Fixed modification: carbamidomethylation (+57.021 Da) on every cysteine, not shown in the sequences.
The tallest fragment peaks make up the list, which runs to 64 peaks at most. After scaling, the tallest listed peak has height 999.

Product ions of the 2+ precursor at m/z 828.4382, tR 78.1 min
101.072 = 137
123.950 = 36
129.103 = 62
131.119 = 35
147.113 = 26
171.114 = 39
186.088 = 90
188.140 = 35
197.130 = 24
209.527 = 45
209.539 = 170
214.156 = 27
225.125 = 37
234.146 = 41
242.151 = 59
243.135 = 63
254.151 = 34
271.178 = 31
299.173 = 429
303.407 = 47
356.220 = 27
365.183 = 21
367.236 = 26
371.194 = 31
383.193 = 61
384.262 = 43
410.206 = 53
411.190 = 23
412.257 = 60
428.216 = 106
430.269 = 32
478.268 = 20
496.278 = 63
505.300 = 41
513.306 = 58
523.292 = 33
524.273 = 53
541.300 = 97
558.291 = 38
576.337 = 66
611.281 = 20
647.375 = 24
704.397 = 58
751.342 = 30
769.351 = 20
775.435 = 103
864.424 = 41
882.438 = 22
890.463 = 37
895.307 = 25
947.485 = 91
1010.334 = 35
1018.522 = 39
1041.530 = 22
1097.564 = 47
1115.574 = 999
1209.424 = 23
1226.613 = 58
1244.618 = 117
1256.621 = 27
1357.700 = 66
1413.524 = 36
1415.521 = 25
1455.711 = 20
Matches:
- LGQLEPAGDAGAAGTISK (0.99)
Mods: none
Chemical formula: C70H118N20O26
Theoretical neutral mass: 1654.8526 Da
Precursor error: +5.6 ppm
Bond coverage: 14 of 17
Neutral mass: 1654.862 Da
Stretches of unproven order: L1-G2, G14-I16
Fragment matches:
| m/z | ion |
|---|---|
| 1115.574 | y13 |
| 299.173 | b3 |
| 101.072 | imm Q |
| 1244.618 | y14 |
| 428.216 | GQLE internal |
| 775.435 | y9 |
| 541.300 | b5 |
| 947.485 | y11 |
| 186.088 | GQ internal |
| 1357.700 | y15 |
| 576.337 | y6 |
| 243.135 | LE internal |
| 129.103 | y1-H2O |
| 412.257 | b4 |
| 242.151 | QL internal |
| 513.306 | a5 |
| 704.397 | y8 |
| 1226.613 | y14-H2O |
| 524.273 | b5-NH3 |
| 1097.564 | y13-H2O |
| 384.262 | a4 |
| 505.300 | y5 |
| 234.146 | y2 |
| 171.114 | b2 |
| 1018.522 | y12 |
| 558.291 | y13 2+ |
| 890.463 | y10 |
| 225.125 | LE-H2O internal |
| 523.292 | b5-H2O |
| 430.269 | y4-H2O |
| 271.178 | a3 |
| 371.194 | QLE internal |
| 214.156 | QL-CO internal |
| 147.113 | y1 |
| 647.375 | y7 |

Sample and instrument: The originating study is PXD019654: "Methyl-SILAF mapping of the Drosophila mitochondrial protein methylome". Organism: Drosophila melanogaster. For digestion, trypsin was used. The spectra were recorded with HCD fragmentation.